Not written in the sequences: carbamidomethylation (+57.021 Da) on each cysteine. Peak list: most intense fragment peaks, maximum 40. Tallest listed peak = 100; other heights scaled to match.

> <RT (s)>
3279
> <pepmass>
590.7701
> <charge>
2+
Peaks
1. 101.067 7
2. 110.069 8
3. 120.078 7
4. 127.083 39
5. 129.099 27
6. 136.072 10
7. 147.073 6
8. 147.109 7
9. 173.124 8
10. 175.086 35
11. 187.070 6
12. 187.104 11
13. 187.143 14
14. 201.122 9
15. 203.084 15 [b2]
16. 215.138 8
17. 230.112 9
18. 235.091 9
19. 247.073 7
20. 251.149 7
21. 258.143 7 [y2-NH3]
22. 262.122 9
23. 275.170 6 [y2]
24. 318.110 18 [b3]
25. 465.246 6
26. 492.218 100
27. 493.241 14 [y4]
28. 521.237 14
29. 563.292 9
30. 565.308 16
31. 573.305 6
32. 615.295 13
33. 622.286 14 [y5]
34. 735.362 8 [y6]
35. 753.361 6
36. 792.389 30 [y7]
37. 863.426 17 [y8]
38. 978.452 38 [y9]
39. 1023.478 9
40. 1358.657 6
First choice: AMDAGLESMQK
Probability: 99%
Competing matches: none in contention
Backbone bonds with an ion: 7 of 10
Source protein: Triokinase/FMN cyclase (Tkfc, Q8VC30)
Organism: Mus musculus
Residues the ladder does not order: A1-M2, S8-M9, Q10-K11

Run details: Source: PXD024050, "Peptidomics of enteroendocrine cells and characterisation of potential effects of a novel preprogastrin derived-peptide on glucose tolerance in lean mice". Sampled organism(s): Mus musculus. These are peptides measured without any protease digest. Spectrometer: Q Exactive.